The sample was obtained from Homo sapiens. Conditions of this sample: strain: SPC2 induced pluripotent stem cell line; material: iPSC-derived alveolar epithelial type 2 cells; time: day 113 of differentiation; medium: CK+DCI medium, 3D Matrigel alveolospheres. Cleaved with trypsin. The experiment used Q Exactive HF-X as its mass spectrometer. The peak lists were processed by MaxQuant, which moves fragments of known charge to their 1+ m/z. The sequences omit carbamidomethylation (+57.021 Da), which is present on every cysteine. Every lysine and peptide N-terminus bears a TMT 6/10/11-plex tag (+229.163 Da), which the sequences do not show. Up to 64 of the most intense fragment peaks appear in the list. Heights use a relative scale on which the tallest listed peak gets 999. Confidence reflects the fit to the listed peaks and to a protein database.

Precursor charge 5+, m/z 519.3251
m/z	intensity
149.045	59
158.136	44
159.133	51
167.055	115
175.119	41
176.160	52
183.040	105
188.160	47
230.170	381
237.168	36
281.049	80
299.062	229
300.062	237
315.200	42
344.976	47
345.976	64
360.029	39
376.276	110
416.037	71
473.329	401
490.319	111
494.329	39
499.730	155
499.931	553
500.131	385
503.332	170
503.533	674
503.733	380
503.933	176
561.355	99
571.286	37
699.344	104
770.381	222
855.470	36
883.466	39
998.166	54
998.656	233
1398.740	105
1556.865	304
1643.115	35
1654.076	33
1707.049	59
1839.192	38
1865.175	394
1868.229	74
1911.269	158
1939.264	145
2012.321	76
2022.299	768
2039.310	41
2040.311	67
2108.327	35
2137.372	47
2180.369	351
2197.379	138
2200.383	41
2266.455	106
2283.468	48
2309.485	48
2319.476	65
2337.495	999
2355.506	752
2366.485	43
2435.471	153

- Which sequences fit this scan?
  AGAAKAKKPAGAT[Phospho]PK (prob. 0.99)

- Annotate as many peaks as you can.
  b13-H3PO4 (2022.30) | y2 (473.33) | whole tag (230.17) | a12 (1911.27) | parent-H3PO4^5 (499.73) | b12 (1939.26) | y1 (376.28) | b11 (1868.23) | y11-H3PO4++ (998.17) | y2++ (237.17) | b8 (1643.12)

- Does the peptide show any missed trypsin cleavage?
  Total missed: 2 (after K5 and K7).

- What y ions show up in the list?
  y1 and y2.

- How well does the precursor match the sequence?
  Theoretical m/z = 519.3253, thus error = -0.4 ppm.